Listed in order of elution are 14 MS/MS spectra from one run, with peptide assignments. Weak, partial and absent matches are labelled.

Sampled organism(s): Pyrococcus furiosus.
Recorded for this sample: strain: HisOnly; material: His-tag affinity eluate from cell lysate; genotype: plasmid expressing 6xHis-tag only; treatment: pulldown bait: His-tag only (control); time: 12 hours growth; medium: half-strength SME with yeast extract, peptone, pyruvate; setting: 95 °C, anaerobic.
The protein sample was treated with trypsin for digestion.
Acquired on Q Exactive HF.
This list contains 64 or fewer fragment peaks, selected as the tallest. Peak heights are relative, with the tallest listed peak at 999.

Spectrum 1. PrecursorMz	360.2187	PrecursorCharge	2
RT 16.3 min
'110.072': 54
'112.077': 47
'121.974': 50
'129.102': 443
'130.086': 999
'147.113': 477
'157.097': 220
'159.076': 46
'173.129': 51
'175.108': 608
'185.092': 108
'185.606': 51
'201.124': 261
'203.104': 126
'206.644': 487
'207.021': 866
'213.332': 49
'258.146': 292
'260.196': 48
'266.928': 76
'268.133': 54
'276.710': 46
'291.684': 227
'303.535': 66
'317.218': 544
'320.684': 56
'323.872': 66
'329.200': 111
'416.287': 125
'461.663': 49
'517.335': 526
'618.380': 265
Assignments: none made
Candidates, best first: no confident match
Measured neutral mass: 718.423 Da

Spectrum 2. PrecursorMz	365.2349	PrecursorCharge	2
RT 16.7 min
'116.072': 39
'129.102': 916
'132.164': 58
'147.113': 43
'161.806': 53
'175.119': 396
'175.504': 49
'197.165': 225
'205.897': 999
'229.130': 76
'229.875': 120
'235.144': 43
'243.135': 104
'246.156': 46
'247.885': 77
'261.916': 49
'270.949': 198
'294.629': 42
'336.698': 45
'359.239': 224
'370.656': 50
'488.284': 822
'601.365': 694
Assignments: 147.113: y1 | 601.365: y7 | 129.102: y1-18
Candidates, best first:
* KAVGGLGK	0.60
Measured neutral mass: 728.455 Da

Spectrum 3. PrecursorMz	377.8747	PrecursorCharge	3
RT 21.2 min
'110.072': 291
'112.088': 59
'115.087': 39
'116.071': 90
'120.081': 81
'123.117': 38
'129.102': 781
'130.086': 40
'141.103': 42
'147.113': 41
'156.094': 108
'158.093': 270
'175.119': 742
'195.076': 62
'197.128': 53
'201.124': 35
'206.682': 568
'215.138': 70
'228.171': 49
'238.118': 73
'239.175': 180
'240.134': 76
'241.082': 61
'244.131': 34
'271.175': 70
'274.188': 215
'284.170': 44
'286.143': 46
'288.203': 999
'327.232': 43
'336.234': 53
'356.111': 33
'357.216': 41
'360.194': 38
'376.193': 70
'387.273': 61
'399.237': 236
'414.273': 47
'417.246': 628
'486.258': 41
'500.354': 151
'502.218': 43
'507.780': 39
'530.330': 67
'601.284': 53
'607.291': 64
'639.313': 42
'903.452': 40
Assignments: none made
Candidates, best first: unidentified
Measured neutral mass: 1130.602 Da

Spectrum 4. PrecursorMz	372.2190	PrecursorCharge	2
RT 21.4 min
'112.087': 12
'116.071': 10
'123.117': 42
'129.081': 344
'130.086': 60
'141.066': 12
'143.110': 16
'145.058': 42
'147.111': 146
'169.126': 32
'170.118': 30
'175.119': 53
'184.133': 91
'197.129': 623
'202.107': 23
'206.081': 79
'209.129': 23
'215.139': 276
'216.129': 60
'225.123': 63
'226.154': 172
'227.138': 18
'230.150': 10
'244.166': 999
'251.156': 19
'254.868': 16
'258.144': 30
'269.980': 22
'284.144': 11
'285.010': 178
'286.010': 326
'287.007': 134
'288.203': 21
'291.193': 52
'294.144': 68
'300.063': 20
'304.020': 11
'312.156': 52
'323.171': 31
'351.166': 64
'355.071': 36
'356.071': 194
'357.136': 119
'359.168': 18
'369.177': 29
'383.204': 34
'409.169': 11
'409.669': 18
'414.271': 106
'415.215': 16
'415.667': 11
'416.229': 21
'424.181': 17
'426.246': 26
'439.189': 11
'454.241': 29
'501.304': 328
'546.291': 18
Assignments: 147.111: y1 | 244.166: y2 | 414.271: y4 | 501.304: y5 | 251.156: y5(2+) | 130.086: y1-17 | 226.154: y2-18 | 227.138: y2-17 | 225.123: b2-18 | 312.156: b3-18 | 369.177: b4-18 | 215.139: a2 | 258.144: int. ISG
Candidates, best first:
* EISGLPK	0.30
* ELSGLPK	0.30
Measured neutral mass: 742.423 Da

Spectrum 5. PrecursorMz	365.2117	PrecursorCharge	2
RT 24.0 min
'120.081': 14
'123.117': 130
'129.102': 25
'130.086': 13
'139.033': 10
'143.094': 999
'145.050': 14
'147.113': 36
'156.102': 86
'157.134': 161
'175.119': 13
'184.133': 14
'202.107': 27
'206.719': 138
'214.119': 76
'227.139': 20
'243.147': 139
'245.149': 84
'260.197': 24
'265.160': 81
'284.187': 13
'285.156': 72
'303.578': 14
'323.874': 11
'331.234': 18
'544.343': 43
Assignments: none made
Candidates, best first: unknown
Measured neutral mass: 728.409 Da

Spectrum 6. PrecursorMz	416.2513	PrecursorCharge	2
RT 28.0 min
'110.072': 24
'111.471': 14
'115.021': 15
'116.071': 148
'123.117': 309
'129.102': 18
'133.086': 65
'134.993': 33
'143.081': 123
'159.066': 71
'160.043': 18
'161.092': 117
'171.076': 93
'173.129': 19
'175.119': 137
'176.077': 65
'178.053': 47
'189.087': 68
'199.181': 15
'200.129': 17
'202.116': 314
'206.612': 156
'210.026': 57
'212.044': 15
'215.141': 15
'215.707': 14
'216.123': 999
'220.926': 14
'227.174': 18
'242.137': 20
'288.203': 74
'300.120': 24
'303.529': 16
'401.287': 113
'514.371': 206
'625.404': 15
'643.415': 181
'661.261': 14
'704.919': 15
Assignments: none made
Candidates, best first: no reliable match
Measured neutral mass: 830.488 Da

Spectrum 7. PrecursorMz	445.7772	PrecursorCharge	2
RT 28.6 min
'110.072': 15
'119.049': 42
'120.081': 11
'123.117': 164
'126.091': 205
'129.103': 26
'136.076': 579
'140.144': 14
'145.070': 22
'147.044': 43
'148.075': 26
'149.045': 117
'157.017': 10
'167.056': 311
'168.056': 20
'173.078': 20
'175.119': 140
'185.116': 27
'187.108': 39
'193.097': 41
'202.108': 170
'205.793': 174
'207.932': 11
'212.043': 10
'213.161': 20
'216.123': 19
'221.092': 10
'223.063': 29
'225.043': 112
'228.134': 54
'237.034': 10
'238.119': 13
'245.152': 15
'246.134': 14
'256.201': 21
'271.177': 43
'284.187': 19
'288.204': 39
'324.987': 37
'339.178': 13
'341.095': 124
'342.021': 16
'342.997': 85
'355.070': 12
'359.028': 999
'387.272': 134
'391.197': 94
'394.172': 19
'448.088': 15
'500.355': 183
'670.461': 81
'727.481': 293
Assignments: none made
Candidates, best first: no peptide assigned
Measured neutral mass: 889.540 Da

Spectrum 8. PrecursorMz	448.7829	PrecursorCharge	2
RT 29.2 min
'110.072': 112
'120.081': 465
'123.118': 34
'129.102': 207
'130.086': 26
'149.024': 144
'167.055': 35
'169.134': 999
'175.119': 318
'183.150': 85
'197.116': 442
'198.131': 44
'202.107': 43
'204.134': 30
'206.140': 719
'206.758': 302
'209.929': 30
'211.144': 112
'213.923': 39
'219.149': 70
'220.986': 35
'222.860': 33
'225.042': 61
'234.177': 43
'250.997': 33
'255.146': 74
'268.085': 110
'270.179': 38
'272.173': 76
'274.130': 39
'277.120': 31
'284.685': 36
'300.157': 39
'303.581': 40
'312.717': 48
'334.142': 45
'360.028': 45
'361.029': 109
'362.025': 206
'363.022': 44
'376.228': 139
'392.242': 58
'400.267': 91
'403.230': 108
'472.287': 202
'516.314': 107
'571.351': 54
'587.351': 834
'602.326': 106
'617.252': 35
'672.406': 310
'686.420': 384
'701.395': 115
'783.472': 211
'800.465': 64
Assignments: 175.119: y1 | 403.230: y3 | 516.314: y4 | 587.351: y5 | 686.420: y6 | 783.472: y7 | 392.242: y7(2+) | 211.144: b2 | 183.150: a2
Candidates, best first:
* IPVAIVER	0.95
Calculated mass: 895.5491 Da
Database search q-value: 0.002
Measured neutral mass: 895.551 Da
Order not fixed by the main ion series: V6-E7

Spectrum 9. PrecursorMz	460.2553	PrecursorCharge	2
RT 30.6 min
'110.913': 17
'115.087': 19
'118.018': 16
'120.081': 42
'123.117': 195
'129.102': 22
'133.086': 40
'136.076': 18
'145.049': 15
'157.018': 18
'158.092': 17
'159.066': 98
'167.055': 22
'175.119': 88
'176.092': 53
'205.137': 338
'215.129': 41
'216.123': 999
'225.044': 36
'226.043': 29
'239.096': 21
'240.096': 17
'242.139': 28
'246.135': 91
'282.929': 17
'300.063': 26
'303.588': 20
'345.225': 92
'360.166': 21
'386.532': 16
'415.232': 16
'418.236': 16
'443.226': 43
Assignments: none made
Candidates, best first: no confident match
Measured neutral mass: 918.496 Da

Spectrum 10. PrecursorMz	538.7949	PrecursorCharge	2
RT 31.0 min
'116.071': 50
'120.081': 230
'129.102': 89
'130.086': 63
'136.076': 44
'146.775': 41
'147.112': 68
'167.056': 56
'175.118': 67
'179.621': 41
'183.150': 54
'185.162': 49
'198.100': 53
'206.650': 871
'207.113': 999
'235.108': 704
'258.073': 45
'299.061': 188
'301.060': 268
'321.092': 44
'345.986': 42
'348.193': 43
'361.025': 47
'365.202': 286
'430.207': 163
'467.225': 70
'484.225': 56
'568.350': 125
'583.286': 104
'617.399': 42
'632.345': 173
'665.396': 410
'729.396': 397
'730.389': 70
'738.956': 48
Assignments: 147.112: y1 | 632.345: y6 | 729.396: y7 | 365.202: y7(2+) | 235.108: b2 | 348.193: b3 | 129.102: y1-18 | 130.086: y1-17 | 665.396: y7-64 | 207.113: a2 | 484.225: int. PPM[Oxidation]AA | 583.286: int. PPM[Oxidation]AAV | 120.081: F immonium
Candidates, best first:
* SFLPPM[Oxidation]AAVK	0.75
Measured neutral mass: 1075.575 Da

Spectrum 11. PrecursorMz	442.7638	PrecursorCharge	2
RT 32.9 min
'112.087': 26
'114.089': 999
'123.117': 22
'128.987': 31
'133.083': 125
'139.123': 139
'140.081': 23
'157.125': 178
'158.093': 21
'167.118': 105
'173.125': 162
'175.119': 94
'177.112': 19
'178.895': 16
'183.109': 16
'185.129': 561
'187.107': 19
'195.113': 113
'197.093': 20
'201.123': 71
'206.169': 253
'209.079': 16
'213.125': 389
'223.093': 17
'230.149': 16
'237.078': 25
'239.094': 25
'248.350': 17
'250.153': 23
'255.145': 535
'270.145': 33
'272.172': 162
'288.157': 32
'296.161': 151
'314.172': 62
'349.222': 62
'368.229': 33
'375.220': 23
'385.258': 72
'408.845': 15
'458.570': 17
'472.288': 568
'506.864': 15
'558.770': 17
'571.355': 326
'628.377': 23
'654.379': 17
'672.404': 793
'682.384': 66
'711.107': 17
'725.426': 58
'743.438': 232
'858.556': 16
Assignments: 175.119: y1 | 272.172: y2 | 385.258: y3 | 158.093: y1-17 | 255.145: y2-17 | 368.229: y3-17 | 112.087: R-17 immonium
Candidates, best first:
* DGIITLPR	0.35
Measured neutral mass: 883.513 Da

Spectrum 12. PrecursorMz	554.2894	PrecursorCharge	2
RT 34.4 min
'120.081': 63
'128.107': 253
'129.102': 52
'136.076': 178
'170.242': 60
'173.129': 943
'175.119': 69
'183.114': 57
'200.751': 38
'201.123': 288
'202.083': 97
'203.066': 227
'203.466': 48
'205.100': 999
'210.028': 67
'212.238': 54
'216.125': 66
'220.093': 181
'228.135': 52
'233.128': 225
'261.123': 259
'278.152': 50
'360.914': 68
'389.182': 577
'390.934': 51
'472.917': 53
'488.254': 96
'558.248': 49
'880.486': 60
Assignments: none made
Candidates, best first: not identified
Measured neutral mass: 1106.564 Da

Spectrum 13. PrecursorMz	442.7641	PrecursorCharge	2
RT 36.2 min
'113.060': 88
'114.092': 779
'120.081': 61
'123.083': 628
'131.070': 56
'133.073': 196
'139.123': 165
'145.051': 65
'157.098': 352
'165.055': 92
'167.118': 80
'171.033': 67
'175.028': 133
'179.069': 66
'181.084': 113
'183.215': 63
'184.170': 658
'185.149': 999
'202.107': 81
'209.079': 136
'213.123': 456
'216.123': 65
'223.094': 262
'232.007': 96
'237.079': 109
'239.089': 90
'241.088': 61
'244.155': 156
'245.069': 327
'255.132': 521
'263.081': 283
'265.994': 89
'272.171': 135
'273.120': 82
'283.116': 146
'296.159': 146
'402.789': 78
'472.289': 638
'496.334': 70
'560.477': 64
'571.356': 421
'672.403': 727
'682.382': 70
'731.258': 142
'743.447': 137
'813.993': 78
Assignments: none made
Candidates, best first: none found
Measured neutral mass: 883.514 Da

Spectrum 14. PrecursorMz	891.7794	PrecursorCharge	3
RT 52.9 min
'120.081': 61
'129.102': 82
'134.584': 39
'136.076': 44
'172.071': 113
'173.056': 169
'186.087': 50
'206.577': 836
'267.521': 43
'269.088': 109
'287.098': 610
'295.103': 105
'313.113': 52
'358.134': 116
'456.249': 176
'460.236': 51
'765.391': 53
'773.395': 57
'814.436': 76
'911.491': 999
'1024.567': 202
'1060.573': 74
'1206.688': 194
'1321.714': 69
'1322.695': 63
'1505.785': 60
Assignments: none made
Candidates, best first: not identified
Measured neutral mass: 2672.316 Da